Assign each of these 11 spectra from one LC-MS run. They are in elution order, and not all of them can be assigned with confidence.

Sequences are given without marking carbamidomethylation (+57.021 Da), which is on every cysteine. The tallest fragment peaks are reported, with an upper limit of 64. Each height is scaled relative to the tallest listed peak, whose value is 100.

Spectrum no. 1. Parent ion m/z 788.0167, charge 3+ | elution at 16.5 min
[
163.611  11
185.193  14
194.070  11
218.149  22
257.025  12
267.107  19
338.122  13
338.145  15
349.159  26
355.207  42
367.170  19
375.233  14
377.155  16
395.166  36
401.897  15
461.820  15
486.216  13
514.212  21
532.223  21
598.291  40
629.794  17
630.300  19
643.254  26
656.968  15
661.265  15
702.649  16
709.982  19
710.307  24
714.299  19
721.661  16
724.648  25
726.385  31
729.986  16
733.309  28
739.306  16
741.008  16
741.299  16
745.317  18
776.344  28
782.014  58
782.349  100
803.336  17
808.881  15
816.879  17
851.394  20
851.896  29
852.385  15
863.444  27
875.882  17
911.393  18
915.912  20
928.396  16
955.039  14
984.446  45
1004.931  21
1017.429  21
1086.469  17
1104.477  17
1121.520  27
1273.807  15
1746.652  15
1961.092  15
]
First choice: EAGHHEAAE(me)ASHEEHKGGEHAK (confidence 0.85)
Fragment assignments: 218.149 y2, 267.107 internal-HE, 338.145 internal-HEA, 355.207 y3, 367.170 a4, 377.155 b4-H2O, 395.166 b4, 514.212 b5-H2O, 532.223 b5, 598.291 y6, 629.794 y11(2+), 630.300 y11(2+) 13C, 643.254 b6-H2O, 661.265 b6, 726.385 y7, 741.299 b14-H2O(2+), 782.014 prec-H2O(3+), 782.349 prec-NH3(3+), 803.336 b8, 851.394 y16(2+), 851.896 y16(2+) 13C, 863.444 y8, 911.393 b17(2+), 915.912 y17(2+), 984.446 y18(2+), 1017.429 b10, 1121.520 y10

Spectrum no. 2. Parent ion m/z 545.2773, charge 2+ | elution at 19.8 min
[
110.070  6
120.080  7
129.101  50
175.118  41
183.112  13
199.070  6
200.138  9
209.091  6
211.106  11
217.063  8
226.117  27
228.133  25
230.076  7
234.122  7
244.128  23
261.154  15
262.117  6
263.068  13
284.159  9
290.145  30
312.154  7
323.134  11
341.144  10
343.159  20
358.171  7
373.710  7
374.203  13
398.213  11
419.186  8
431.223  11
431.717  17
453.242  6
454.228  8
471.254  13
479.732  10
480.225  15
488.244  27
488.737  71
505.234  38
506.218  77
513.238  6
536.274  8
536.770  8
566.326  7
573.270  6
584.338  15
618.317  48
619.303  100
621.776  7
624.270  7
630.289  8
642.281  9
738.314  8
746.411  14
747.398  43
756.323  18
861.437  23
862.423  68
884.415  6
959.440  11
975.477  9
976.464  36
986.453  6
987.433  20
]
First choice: INDKLSQ(deam)DR (confidence 0.99)
Fragment assignments: 175.118 y1, 200.138 a2, 211.106 b2-NH3, 228.133 b2, 230.076 internal-ND, 244.128 internal-DK, 284.159 b5-NH3(2+), 290.145 y2, 343.159 b3, 358.171 internal-NDK, 374.203 y6(2+), 419.186 y3, 431.717 y7(2+), 453.242 b4-H2O, 454.228 b4-NH3, 471.254 b4, 479.732 y8-H2O(2+), 480.225 y8-NH3(2+), 488.737 y8(2+), 506.218 y4, 536.274 prec-H2O(2+), 536.770 prec-NH3(2+), 566.326 b5-H2O, 584.338 b5, 619.303 y5, 747.398 y6, 862.423 y7, 959.440 y8-NH3, 976.464 y8

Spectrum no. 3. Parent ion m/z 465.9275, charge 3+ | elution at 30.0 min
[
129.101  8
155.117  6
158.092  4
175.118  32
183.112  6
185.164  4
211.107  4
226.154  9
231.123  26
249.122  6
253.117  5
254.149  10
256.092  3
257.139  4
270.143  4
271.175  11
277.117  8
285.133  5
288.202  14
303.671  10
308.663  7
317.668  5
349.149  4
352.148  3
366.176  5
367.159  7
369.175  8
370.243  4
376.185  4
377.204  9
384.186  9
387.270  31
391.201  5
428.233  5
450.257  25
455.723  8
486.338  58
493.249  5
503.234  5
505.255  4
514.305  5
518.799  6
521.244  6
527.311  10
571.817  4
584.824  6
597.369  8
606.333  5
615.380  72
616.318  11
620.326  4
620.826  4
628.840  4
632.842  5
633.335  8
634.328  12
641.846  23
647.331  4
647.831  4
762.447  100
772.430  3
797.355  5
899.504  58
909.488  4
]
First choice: (+26)-INDKHFEVVIR (confidence 0.85)
Fragment assignments: 158.092 y1-NH3, 175.118 y1, 226.154 a2, 249.122 internal-FE-CO, 254.149 b2, 257.139 internal-HF-CO, 271.175 y2-NH3, 277.117 internal-FE, 285.133 internal-HF, 288.202 y2, 308.663 b5-H2O(2+), 317.668 b5(2+), 352.148 b3-NH3, 369.175 b3, 370.243 y3-NH3, 376.185 internal-FEV, 387.270 y3, 391.201 b6(2+), 450.257 y7(2+), 455.723 b7(2+), 486.338 y4, 505.255 b8(2+), 514.305 y8(2+), 571.817 y9(2+), 597.369 y5-H2O, 606.333 a5, 615.380 y5, 616.318 b5-H2O, 620.326 y10-NH3(2+), 620.826 y10-NH3(2+) 13C, 628.840 y10(2+), 634.328 b5, 762.447 y6, 899.504 y7

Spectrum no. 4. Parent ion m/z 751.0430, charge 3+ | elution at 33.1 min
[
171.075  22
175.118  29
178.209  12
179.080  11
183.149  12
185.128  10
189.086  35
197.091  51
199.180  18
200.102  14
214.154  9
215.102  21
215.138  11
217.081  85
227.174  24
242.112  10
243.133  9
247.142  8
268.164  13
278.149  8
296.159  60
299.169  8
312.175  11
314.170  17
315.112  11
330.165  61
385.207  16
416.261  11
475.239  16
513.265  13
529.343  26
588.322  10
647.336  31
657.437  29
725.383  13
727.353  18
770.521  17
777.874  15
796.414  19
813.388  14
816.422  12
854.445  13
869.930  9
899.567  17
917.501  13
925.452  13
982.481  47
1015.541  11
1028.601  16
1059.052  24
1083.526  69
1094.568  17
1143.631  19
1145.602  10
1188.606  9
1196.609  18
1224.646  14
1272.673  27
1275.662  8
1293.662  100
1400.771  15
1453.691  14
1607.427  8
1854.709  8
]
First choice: (ac)-ATVAQIATCPITGEAHLYHR (confidence 0.90)
Fragment assignments: 175.118 y1, 185.128 internal-IA, 197.091 b2-H2O, 200.102 internal-AQ, 215.102 b2, 215.138 internal-IT, 296.159 b3-H2O, 299.169 internal-VAQ, 312.175 y2, 314.170 b3, 385.207 b4, 475.239 y3, 513.265 b5, 588.322 y4, 647.336 y11(2+), 725.383 y5, 727.353 y12(2+), 777.874 y13(2+), 796.414 y6, 813.388 y14(2+), 869.930 y15(2+), 925.452 y7, 982.481 y8, 1083.526 y9, 1196.609 y10, 1275.662 y11-H2O, 1293.662 y11, 1453.691 y12

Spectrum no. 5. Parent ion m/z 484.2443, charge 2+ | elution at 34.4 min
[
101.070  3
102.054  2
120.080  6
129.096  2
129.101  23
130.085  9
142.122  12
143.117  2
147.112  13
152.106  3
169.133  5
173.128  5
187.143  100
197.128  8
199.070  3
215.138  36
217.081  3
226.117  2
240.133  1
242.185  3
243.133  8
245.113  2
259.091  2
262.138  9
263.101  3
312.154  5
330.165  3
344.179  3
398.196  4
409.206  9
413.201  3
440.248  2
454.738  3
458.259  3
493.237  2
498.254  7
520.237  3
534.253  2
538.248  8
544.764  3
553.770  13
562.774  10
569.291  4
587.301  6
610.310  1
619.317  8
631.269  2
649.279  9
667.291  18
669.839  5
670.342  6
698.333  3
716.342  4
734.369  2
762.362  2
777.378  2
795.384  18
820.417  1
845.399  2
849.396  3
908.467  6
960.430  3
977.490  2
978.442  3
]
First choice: FDLVSGW(ox)K (confidence 0.40)
Fragment assignments: 120.080 immonium F, 129.101 y1-H2O, 130.085 y1-NH3, 147.112 y1, 263.101 b2, 493.237 y4, 820.417 y7

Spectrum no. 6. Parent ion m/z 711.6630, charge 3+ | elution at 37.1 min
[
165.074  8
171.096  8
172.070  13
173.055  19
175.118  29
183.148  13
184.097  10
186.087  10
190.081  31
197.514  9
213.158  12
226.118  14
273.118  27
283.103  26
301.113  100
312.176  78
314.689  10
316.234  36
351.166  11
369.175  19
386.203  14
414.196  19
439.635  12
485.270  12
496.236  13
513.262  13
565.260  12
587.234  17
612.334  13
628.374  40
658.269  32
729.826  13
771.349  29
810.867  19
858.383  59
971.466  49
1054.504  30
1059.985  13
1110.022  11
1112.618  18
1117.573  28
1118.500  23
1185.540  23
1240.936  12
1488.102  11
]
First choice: N(deam)GQIVVGNTMM(ox)LSLACDHR (confidence 0.85); N(deam)GQIVVGNTM(ox)MLSLACDHR (confidence 0.10); NGQ(deam)IVVGNTMM(ox)LSLACDHR (confidence 0.05)
The peaks do not settle the modification site.
Fragment assignments, assuming the first: 172.070 internal-GN, 173.055 b2, 175.118 y1, 186.087 internal-GQ, 213.158 internal-IV, 273.118 a3, 283.103 b3-H2O, 301.113 b3, 312.176 y2, 386.203 a4, 414.196 b4, 485.270 a5, 496.236 b5-NH3, 513.262 b5, 587.234 y4, 612.334 b6, 658.269 y5, 771.349 y6, 810.867 y14(2+), 858.383 y7, 971.466 y8, 1054.504 y9-CH4SO, 1118.500 y9, 1185.540 y10-CH4SO

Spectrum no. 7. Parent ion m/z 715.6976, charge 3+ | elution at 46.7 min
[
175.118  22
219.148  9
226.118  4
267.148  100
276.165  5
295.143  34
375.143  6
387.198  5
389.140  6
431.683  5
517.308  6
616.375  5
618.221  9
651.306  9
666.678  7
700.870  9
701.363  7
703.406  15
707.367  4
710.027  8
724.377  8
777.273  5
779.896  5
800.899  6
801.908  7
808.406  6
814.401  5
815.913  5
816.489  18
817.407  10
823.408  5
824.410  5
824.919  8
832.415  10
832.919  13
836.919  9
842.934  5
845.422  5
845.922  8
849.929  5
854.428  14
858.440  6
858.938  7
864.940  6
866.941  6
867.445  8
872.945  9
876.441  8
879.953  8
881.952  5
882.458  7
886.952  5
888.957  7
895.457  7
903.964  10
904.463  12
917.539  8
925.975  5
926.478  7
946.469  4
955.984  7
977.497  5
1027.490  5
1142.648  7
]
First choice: FFVSEEILPQTLSVLQTR with a calcium ion in place of two protons (+37.947 Da); the site is not settled (confidence 0.90)
Fragment assignments: 175.118 y1, 226.118 internal-PQ, 267.148 a2, 276.165 y2, 295.143 b2, 387.198 y3-NH3, 517.308 y4, 616.375 y5, 666.678 y17(3+), 703.406 y6, 710.027 prec-NH3(3+), 777.273 b6, 816.489 y7, 824.410 y14-NH3(2+), 824.919 y14-NH3(2+) 13C, 832.919 y14(2+), 876.441 y15(2+), 917.539 y8, 925.975 y16(2+), 926.478 y16(2+) 13C, 1142.648 y10

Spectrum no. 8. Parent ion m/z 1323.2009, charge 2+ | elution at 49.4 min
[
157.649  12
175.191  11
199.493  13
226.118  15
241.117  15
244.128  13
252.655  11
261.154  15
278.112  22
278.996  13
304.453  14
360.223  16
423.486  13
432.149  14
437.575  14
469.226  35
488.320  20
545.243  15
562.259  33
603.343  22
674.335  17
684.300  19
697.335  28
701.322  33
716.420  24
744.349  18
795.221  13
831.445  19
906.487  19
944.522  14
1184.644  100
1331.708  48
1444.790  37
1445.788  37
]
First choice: GNYNLGVLEQIIFPE(me)IDIDKVNK (confidence 0.40)
Fragment assignments: 241.117 internal-PE(me), 244.128 y2-NH3, 261.154 y2, 278.112 internal-NY, 360.223 y3, 432.149 b4-NH3, 469.226 internal-PE(me)ID, 488.320 y4, 545.243 b5-NH3, 562.259 b5, 603.343 y5, 697.335 internal-PE(me)IDID, 701.322 b7-NH3, 716.420 y6, 831.445 b8, 944.522 y8, 1184.644 y10, 1331.708 y11, 1444.790 y12, 1445.788 y12 13C

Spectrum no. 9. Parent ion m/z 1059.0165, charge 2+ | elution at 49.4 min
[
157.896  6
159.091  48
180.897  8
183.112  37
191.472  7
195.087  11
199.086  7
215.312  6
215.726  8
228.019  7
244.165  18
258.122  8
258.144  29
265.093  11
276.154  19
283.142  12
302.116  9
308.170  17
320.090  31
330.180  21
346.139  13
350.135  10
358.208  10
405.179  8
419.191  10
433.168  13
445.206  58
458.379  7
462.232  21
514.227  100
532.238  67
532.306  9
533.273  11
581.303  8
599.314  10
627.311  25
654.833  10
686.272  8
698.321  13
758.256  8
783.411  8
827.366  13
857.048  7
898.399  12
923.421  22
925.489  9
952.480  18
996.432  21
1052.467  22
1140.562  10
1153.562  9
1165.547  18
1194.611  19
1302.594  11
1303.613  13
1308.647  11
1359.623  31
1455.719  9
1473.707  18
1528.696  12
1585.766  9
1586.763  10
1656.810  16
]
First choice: (+26)-VGFDSIIGHLEGGFEAWEK (confidence 0.90)
Fragment assignments: 159.091 immonium W, 183.112 b2, 195.087 internal-GH, 258.122 internal-AW, 258.144 y2-H2O, 276.154 y2, 308.170 internal-IGH, 330.180 b3, 350.135 internal-FDS, 445.206 b4, 462.232 y3, 514.227 b5-H2O, 532.238 b5, 533.273 y4, 627.311 b6-H2O, 654.833 b13(2+), 923.421 y8, 952.480 b9, 1052.467 y9, 1165.547 y10, 1194.611 b11, 1302.594 y11, 1308.647 b13, 1359.623 y12, 1455.719 b14

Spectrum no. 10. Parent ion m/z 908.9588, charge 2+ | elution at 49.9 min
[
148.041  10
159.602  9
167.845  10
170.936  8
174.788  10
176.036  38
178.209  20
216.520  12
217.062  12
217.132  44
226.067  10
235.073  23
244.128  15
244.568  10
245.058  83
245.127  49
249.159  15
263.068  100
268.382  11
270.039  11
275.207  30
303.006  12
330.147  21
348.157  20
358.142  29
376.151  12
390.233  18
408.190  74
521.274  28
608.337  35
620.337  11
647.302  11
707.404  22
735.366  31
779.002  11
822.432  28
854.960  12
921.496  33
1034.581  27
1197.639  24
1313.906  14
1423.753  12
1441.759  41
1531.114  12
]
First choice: (fo)-M(ox)SLPFYIVDVFADKK (confidence 0.90)
Fragment assignments: 148.041 a1, 176.036 b1, 217.132 internal-PF-CO, 235.073 a2, 244.128 internal-DK, 245.058 b2-H2O, 245.127 internal-PF, 263.068 b2, 275.207 y2, 348.157 a3, 358.142 b3-H2O, 376.151 b3, 390.233 y3, 408.190 internal-PFY, 521.274 internal-LPFY, 608.337 y5, 620.337 internal-PFYIV, 707.404 y6, 735.366 internal-PFYIVD, 822.432 y7, 921.496 y8, 1034.581 y9, 1197.639 y10, 1423.753 y12-H2O, 1441.759 y12

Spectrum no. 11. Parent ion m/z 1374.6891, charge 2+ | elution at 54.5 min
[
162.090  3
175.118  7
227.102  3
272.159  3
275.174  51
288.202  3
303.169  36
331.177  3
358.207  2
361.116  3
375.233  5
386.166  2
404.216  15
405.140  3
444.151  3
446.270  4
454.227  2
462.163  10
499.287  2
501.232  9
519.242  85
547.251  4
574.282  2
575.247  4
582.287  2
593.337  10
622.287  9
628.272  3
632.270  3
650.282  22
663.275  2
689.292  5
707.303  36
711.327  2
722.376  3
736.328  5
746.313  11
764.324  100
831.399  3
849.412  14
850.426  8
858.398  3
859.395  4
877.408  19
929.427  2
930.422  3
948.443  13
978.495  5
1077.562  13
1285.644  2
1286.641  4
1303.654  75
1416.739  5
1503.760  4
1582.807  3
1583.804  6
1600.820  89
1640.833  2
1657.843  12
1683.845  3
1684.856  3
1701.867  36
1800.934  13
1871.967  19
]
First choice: (+26)-YITDMGGIAVTPSIPEVQQEFASLR (confidence 0.90)
Fragment assignments: 162.090 a1, 175.118 y1, 227.102 internal-PE, 272.159 internal-AVT, 275.174 a2, 288.202 y2, 303.169 b2, 358.207 y3-NH3, 361.116 internal-DMGG, 375.233 y3, 386.166 internal-QQE, 404.216 b3, 405.140 internal-TDMG, 446.270 y4, 454.227 internal-PEVQ, 501.232 b4-H2O, 519.242 b4, 582.287 internal-PEVQQ, 593.337 y5, 622.287 a5, 632.270 b5-H2O, 650.282 b5, 689.292 b6-H2O, 707.303 b6, 711.327 internal-PEVQQE, 722.376 y6, 736.328 a7, 746.313 b7-H2O, 764.324 b7, 849.412 a8, 859.395 b8-H2O, 877.408 b8, 948.443 b9, 978.495 y8, 1077.562 y9, 1285.644 y11-H2O, 1286.641 y11-NH3, 1303.654 y11, 1416.739 y12, 1503.760 y13, 1582.807 y14-H2O, 1583.804 y14-NH3, 1600.820 y14, 1683.845 y15-H2O, 1684.856 y15-NH3, 1701.867 y15, 1800.934 y16, 1871.967 y17

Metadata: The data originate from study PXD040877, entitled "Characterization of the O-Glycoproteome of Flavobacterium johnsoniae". Organism: Flavobacterium johnsoniae UW101. Digested with trypsin. Spectra were acquired on Orbitrap Fusion Lumos.